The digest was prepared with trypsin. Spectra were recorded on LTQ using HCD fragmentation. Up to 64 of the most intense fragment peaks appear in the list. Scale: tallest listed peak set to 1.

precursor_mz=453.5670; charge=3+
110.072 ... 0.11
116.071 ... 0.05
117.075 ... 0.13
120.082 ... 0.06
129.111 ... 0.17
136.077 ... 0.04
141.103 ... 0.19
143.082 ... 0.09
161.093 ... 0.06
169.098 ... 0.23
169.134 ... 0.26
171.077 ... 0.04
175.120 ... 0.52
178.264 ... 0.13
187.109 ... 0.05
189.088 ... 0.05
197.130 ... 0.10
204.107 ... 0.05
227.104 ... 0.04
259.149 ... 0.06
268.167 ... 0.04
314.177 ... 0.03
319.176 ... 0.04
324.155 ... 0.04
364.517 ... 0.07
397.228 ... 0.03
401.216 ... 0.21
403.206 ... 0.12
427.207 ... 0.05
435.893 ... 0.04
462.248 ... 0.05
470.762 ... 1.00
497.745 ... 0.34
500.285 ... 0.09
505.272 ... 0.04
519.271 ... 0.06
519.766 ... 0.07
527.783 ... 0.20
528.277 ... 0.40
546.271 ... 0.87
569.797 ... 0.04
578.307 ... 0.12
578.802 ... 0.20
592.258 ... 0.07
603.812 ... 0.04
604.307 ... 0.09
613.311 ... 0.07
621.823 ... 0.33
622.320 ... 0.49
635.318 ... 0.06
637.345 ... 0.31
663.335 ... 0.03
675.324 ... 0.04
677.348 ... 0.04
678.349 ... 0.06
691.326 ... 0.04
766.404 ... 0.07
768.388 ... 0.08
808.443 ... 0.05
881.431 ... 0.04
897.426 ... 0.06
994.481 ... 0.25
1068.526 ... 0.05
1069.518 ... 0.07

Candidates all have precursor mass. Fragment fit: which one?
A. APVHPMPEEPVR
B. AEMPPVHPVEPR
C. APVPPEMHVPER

Option C. Matching the b and y ions to the spectrum gives 5 for A, 3 for B and 13 for C.

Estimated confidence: high
Fragment ions: y1 175.120; y3 401.216; y4 500.285; y5 637.345; y5^2 319.176; y6 768.388; y7 897.426; y8 994.481; y8^2 497.745; y9^2 546.271; y9^3 364.517; b2 169.098; b3 268.167; b10^2 528.277; b10-18^2 519.271; a2 141.103; int. PV-28 169.134; int. PV 197.130; int. PE 227.104; int. PPE 324.155; int. PPEMH 592.258; int. PPEMHV 691.326; Imm-H 110.072